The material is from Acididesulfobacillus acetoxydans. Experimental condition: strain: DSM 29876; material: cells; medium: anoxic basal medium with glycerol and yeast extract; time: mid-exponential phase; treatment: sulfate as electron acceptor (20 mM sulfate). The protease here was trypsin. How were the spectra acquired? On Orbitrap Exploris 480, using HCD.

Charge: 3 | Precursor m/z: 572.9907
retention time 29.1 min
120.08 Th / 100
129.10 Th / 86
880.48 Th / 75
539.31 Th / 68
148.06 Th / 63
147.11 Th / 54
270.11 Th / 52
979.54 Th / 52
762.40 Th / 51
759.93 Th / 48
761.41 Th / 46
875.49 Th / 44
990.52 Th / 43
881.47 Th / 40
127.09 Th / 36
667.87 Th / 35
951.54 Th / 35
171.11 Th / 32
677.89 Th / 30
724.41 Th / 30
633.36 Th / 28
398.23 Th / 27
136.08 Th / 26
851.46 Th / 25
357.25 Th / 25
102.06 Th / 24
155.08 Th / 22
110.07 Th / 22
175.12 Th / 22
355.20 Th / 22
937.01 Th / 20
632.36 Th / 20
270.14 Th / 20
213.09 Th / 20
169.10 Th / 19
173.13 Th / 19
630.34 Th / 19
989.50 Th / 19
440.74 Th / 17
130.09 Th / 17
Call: TPAIFKAHEFAFPLK (90%)
Modifications: none | Theoretical neutral mass: 1715.9399 Da | Explained intensity: 40% | Bonds covered: 7 of 14 | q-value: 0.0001 | Source protein: CoB--CoM heterodisulfide reductase iron-sulfur subunit A 2 (DEACI_0456, A0A8S0XUX4) | Observed mass: 1715.950 Da
What each peak is:
immonium F 120.08
y1-H2O 129.10
y14 3+ 539.31
y1 147.11
y13 2+ 759.93
y11 2+ 667.87
a2 171.11
y12 2+ 724.41
y7 851.46
y3 357.25
immonium E 102.06
immonium H 110.07
b3 270.14
y1-NH3 130.09